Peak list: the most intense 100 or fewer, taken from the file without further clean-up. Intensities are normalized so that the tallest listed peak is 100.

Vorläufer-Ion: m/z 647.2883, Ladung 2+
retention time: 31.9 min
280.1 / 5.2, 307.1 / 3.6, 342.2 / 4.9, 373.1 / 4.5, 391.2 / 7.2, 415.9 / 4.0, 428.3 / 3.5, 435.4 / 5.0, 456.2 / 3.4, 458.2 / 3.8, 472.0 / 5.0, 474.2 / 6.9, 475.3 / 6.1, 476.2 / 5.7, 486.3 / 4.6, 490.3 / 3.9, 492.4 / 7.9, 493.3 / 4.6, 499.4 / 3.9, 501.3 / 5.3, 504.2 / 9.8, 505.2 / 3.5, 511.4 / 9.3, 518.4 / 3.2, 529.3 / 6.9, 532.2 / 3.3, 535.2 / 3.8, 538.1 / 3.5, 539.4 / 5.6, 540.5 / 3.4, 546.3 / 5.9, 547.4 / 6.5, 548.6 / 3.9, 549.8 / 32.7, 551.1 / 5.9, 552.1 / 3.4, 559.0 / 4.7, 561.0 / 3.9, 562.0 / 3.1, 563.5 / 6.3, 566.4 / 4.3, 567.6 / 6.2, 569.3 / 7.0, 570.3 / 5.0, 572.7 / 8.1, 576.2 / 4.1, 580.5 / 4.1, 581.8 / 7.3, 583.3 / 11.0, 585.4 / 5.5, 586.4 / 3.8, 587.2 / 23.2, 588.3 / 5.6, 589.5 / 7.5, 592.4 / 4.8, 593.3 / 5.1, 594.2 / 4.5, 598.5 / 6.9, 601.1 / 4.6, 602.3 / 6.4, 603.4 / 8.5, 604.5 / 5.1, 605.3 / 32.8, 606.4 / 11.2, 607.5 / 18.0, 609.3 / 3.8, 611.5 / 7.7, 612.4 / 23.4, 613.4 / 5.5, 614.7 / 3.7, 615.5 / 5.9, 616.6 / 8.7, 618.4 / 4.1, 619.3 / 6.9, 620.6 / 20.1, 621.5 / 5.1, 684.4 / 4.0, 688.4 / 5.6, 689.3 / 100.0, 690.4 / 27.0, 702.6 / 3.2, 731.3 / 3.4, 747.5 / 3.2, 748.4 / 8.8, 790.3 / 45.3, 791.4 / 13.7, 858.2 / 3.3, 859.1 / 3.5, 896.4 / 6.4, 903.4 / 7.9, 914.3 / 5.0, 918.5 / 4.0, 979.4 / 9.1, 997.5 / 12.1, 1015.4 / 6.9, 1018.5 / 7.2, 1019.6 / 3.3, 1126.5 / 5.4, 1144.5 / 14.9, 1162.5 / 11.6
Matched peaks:
ion	m/z
y5	535.2
y7 +PG	689.3
y8 +T	790.3
y9 +L	903.4
y10 +D	1018.5
b4	391.2
b5 +L	504.2
b6 +T	605.3
b4-H2O	373.1
b5-H2O	486.3
b6-H2O	587.2
b7-H2O	684.4
b5 isotope	505.2
b6-H2O isotope	588.3
b6 isotope	606.4
y7 isotope	690.4
y8 isotope	791.4
y10 isotope	1019.6
Possible peptides:
#1 SGMDLTPGSDN(deam)AK (prob. 0.90)
Calculated monoisotopic mass: 1292.5554 Da
Precursor error: +5.1 ppm
Bond coverage: 5 of 12
Observed mass: 1292.562 Da
Order taken from the database: S1-M3, P7-G8, S9-K13

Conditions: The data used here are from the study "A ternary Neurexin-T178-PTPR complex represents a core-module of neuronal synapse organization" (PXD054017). Organisms in this study: Mus musculus and Rattus norvegicus. Recorded for this sample: material: brain membrane fraction; treatment: affinity purification with anti-NRX1-3; method: Orbitrap Elite, CID top10. The proteins had been digested by trypsin. The peptide ions were fragmented by CID. Expect fragment mass errors of up to 0.5 m/z.